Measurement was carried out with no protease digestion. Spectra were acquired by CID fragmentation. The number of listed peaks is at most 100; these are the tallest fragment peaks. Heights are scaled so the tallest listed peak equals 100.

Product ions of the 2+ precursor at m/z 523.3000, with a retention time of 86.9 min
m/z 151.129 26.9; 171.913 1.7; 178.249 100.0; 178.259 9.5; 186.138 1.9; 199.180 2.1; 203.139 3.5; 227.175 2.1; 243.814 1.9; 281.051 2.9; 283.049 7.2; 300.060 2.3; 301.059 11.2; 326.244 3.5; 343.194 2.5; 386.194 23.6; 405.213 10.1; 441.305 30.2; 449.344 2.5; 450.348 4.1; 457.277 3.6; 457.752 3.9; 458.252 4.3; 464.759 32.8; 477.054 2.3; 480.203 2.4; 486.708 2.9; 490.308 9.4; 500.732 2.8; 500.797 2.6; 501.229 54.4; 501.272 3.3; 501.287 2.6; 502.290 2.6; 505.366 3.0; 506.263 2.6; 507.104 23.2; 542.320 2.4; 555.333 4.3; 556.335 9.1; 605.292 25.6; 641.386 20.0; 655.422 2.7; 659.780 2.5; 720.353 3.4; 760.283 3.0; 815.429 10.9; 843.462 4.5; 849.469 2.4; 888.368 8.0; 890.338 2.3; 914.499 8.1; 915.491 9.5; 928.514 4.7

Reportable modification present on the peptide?
No modification to report.

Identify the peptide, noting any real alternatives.
YLQAEPIVL
Assignment confidence: highly likely

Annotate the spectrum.
y4 (441.305), b5 (605.292), y6 (641.386), b7 (815.429), b3 (405.213), b8 (914.499), y3-H2O (326.244)

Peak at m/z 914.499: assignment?
m/z 914.499: b8, the first 8 residues (YLQAEPIV), charge 1+.

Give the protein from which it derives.
Transcription factor HIVEP2 (HIVEP2, P31629), residues 2161 to 2169.